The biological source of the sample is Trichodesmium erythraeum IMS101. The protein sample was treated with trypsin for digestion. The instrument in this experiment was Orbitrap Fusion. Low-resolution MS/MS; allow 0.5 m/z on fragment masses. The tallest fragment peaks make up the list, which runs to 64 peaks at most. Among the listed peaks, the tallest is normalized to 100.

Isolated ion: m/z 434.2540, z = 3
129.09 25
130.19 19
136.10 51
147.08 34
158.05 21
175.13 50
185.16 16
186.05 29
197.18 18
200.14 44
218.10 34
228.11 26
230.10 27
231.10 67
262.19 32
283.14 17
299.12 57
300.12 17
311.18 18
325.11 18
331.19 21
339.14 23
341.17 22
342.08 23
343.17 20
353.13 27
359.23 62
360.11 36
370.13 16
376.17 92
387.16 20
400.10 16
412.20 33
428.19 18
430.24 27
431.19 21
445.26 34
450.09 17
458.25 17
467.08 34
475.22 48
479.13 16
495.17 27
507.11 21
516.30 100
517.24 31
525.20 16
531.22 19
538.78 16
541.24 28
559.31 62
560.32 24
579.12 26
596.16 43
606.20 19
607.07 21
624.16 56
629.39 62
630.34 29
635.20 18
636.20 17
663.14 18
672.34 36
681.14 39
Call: KATEEILANLAK
Assignment confidence: high
Competing matches: NAEAKDLTVIVK (very low)
Different peptides fit this precursor.
PTMs: none
Elemental formula: C57H101N15O19
Precursor error: +0.3 ppm
Matched intensity: 33%
Backbone bonds with an ion: 9 of 11
Identified fragments (first sequence):
y1-H2O+ 129.09
y1+ 147.08
b2+ 200.14
y2+ 218.10
b3-H2O+ 283.14
y3+ 331.19
b4-H2O+ 412.20
b4+ 430.24
y4+ 445.26
y5+ 516.30
y5+ iso1 517.24
a5+ 531.22
b5-H2O+ 541.24
b5+ 559.31
b5+ iso1 560.32
y6+ 629.39
y6+ iso1 630.34
b6+ 672.34